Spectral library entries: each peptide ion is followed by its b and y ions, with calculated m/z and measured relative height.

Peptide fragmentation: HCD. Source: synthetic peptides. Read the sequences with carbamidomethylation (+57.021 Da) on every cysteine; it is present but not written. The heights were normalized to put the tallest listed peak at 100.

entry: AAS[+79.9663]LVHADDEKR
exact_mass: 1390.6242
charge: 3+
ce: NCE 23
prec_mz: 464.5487
(143.081,27) "b2"
(175.119,6) "y1"
(216.632,13) "y3(2+)"
(274.145,6) "y4(2+)"
(303.214,9) "y2"
(310.080,7) "b3"
(330.149,4) "b6(2+)"
(365.668,3) "b7(2+)"
(367.177,6) "y6(2+)"
(423.181,2) "b8(2+)"
(435.707,30) "y7(2+)"
(485.241,30) "y8(2+)"
(541.783,17) "y9(2+)"
(547.283,5) "y4"
(609.264,1) "b11(2+)"
(625.282,100) "y10(2+)"
(659.291,3) "b6"
(660.801,18) "y11(2+)"
(662.310,5) "y5"
(733.348,7) "y6"
(870.406,3) "y7"
(960.382,2) "b9"

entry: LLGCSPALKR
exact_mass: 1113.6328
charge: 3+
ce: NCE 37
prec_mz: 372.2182
(175.119,55) "y1"
(227.175,5) "b2"
(244.171,2) "y4(2+)"
(292.698,31) "y5(2+)"
(303.214,12) "y2"
(336.214,8) "y6(2+)"
(416.229,1) "y7(2+)"
(416.298,22) "y3"
(444.740,1) "y8(2+)"
(487.335,35) "y4"
(584.388,100) "y5"
(671.420,58) "y6"
(831.451,5) "y7"
(888.472,17) "y8"

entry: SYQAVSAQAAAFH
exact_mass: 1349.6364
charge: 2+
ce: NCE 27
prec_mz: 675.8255
(156.077,12) "y1"
(251.103,15) "b2"
(303.145,13) "y2"
(374.182,21) "y3"
(379.161,35) "b3"
(445.219,12) "y4"
(450.198,50) "b4"
(516.257,14) "y5"
(549.267,13) "b5"
(550.778,16) "y11(2+)"
(636.299,4) "b6"
(644.315,13) "y6"
(715.352,22) "y7"
(802.384,100) "y8"
(901.453,46) "y9"
(972.490,49) "y10"
(977.469,2) "b10"
(1100.548,9) "y11"

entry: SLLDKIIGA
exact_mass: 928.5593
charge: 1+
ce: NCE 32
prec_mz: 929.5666
(201.123,32) "b2"
(260.160,2) "y3"
(314.207,16) "b3"
(429.234,35) "b4"
(501.340,7) "y5"
(557.329,27) "b5"
(616.366,4) "y6"
(670.413,100) "b6"
(783.497,28) "b7"
(840.519,4) "b8"

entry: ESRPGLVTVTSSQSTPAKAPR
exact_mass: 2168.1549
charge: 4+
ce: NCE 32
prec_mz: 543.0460
(175.119,10) "y1"
(272.172,7) "y2"
(320.200,8) "y6(2+)"
(320.674,3) "b6(2+)"
(343.209,12) "y3"
(370.208,5) "b7(2+)"
(373.183,3) "b3"
(410.886,4) "y12(3+)"
(414.240,3) "y8(2+)"
(420.732,13) "b8(2+)"
(470.267,7) "b9(2+)"
(478.270,10) "y9(2+)"
(521.786,27) "y10(2+)"
(527.257,7) "b5"
(565.302,43) "y11(2+)"
(607.822,6) "b12(2+)"
(615.826,100) "y12(2+)"
(639.394,39) "y6"
(640.341,36) "b6"
(665.360,22) "y13(2+)"
(715.884,30) "y14(2+)"
(739.410,26) "b7"
(827.473,22) "y8"
(840.457,21) "b8"
(939.526,10) "b9"
(1042.564,5) "y10"
(1129.596,5) "y11"

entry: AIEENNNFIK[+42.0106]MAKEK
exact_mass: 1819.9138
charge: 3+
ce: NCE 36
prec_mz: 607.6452
(147.113,17) "y1"
(185.128,58) "b2"
(276.155,28) "y2"
(314.171,5) "b3"
(388.720,4) "y6(2+)"
(404.250,41) "y3"
(445.262,5) "y7(2+)"
(475.287,53) "y4"
(518.797,5) "y8(2+)"
(575.818,3) "y9(2+)"
(606.328,62) "y5"
(632.840,5) "y10(2+)"
(689.861,11) "y11(2+)"
(754.382,9) "y12(2+)"
(776.433,100) "y6"
(818.904,5) "y13(2+)"
(889.518,72) "y7"
(1036.586,46) "y8"
(1150.629,24) "y9"
(1264.672,10) "y10"
(1378.715,4) "y11"